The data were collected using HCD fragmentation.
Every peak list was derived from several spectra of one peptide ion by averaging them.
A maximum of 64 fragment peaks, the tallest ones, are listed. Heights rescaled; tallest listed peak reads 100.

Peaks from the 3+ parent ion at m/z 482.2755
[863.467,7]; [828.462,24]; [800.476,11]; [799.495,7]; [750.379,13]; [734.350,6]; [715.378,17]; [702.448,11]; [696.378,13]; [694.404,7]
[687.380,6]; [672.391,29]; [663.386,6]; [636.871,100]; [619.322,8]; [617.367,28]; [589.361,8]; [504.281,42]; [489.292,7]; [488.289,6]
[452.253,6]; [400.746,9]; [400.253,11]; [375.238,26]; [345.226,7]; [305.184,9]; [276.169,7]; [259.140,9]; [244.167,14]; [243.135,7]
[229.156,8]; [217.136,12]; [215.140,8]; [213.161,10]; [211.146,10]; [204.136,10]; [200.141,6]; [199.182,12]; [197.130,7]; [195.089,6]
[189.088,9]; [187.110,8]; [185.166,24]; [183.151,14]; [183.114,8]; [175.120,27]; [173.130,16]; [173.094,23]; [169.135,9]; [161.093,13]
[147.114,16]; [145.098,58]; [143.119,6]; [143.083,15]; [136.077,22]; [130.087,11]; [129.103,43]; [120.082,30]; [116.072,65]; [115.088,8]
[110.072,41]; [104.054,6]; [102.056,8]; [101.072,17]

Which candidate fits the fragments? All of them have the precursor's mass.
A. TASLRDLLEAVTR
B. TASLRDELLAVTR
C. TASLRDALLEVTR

Select C (TASLRDALLEVTR). Matched b and y ion counts: 6 for A, 6 for B and 10 for C.

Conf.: almost certain
Fragment assignments:
102.06	immonium E
145.10	a2
173.09	b2
175.12	y1
259.14	y2-17
276.17	y2
375.24	y3
504.28	y4
617.37	y5
636.87	y11(2+)
663.39	y12-18(2+)
672.39	y12(2+)
687.38	a7
715.38	b7
800.48	a8
828.46	b8